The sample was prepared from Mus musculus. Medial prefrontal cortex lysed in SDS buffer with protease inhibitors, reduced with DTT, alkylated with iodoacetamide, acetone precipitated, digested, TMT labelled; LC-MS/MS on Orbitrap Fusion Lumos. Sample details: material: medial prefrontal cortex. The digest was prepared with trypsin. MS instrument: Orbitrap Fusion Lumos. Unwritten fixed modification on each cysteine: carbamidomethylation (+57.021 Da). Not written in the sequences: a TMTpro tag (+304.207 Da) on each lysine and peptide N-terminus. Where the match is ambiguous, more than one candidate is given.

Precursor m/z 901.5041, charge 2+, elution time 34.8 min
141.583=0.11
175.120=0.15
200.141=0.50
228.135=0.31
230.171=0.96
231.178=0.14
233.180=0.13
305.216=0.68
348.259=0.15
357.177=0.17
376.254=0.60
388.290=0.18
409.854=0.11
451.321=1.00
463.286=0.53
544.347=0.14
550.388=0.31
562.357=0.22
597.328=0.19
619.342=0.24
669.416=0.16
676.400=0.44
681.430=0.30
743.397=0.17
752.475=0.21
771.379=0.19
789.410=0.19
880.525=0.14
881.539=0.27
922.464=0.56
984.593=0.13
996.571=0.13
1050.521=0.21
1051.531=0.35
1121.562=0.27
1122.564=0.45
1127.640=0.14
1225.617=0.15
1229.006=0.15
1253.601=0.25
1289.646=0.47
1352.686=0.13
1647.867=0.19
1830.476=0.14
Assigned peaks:
- 451.321: y(1)
- 305.216: tag ion
- 376.254: b(1)
- 922.464: b(6)
- 463.286: b(2)
- 676.400: b(4)
- 550.388: y(2)
- 681.430: y(3)
- 1121.562: b(8)
- 562.357: b(3)
- 752.475: y(4)
- 1050.521: b(7)
- 348.259: a(1)
- 880.525: y(5)
- 544.347: b(3)-H2O
Likeliest peptide: ASVNMDQAMVK [high]
Protein match: Disks large-associated protein 1 (Dlgap1, Q9D415); Protein positions: 301-311; Precursor neutral mass: 1800.994 Da